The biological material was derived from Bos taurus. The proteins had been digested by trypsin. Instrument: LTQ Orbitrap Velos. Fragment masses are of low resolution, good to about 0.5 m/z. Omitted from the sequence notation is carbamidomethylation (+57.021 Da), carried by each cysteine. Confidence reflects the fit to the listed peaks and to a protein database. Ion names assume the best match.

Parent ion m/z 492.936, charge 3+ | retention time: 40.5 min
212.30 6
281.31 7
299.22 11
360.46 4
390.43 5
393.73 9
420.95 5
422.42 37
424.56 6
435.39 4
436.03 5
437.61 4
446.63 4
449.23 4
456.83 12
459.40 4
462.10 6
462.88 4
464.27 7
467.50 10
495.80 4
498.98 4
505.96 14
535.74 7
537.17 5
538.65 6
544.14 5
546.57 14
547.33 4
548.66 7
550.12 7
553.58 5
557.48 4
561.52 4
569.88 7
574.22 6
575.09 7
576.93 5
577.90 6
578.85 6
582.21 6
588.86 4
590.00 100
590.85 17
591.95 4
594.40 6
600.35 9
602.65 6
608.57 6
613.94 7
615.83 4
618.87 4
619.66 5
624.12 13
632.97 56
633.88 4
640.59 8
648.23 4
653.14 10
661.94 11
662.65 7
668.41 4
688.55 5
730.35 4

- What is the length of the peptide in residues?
  Peptide length = 15 residues.

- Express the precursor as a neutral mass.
  1475.786 Da, obtained as 3 × (m/z − 1.00728).

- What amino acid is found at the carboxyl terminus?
  That is arginine (R).

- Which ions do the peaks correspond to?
  505.96 → y9 2+
590.00 → y11 2+ +PA
393.73 → y11 3+
632.97 → y12 2+ +S
661.94 → y13 2+ +G
299.22 → b4
653.14 → y13-H2O 2+

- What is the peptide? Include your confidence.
  GPGSPAPPARDSIVR
Match probability: 99%
Other contenders: none in contention

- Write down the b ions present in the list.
  b4.

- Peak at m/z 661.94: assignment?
  The signal at m/z 661.94 is annotated y13 2+: the last 13 residues (GSPAPPARDSIVR), charge 2+.

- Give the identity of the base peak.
  Peak m/z 590.00 -> y11 2+: the last 11 residues (PAPPARDSIVR), charge 2+.